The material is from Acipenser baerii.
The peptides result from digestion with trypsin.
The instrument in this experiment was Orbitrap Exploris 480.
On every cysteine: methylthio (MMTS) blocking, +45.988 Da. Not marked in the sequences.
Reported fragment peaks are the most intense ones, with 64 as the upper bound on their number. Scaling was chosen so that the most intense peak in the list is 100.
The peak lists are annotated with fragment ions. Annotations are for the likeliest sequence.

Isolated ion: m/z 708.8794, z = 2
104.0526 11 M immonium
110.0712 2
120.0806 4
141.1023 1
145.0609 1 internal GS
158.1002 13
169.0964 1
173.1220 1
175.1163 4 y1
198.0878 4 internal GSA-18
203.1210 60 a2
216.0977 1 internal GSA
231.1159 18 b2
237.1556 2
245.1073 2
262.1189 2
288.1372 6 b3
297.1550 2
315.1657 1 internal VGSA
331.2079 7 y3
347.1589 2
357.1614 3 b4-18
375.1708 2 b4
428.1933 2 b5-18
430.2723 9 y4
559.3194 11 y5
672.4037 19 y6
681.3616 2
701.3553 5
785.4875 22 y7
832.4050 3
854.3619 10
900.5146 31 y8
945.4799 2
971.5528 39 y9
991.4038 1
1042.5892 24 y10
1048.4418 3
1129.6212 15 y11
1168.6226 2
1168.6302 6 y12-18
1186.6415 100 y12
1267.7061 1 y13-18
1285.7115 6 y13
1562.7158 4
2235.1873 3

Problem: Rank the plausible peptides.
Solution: MVGSAADLLEVGVR
Confidence: 99%